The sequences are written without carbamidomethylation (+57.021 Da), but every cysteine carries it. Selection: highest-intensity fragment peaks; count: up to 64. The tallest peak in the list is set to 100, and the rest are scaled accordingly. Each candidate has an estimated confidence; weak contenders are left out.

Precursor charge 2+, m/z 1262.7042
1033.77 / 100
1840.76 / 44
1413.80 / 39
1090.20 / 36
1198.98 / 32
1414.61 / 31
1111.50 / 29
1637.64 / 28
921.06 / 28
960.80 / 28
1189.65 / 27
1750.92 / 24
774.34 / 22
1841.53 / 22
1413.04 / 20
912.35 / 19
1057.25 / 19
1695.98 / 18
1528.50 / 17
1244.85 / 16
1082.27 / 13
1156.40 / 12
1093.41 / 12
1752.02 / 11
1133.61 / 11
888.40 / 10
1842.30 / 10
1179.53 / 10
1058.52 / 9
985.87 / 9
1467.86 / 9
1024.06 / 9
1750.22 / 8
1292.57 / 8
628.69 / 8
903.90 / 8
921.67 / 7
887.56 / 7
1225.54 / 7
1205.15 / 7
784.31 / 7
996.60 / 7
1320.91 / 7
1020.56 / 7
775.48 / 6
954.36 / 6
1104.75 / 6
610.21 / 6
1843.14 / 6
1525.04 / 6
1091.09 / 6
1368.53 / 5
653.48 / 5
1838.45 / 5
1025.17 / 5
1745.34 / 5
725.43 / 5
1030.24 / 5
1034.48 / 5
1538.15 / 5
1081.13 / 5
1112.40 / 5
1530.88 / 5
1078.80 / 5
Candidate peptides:
* SEEIPKPSKDGVTVAVISGEALGIK | 0.99
Chemical formula: C111H190N28O38; Theoretical neutral mass: 2523.3796 Da; Explained intensity: 57%; Bond coverage: 10 of 24; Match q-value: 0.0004; Source protein: Pirin (PIR, O00625); Protein's organism: Homo sapiens; Neutral mass: 2523.394 Da; Order taken from the database: S1-E3, P5-K6, P7-K9, G11-T13, A15-V16, S18-I24
Peaks accounted for: y8+ = 774.34, y8+ iso1 = 775.48, y9+ = 887.56, y19++ = 921.06, b9+ = 996.60, y21++ = 1033.77, y11+ = 1057.25, y22-H2O++ = 1081.13, y22++ = 1090.20, b10-H2O+ = 1093.41, b10+ = 1111.50, b10+ iso1 = 1112.40, y12+ = 1156.40, b24++ = 1189.65, b13+ = 1368.53, y15+ = 1413.80, y15+ iso1 = 1414.61, b14+ = 1467.86, y16+ = 1528.50, b16+ = 1637.64, b17+ = 1750.92, b17+ iso1 = 1752.02, y19+ = 1840.76

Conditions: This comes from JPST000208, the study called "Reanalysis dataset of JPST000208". The sample was taken from Homo sapiens. Conditions of this sample: material: cultured cells; health: colorectal cancer; mixed cell lines: SW480 (non-metastatic) and SW620 (metastatic). Protease: trypsin. Acquired on LTQ Orbitrap Velos. The fragment scans are low resolution (about ±0.5 m/z).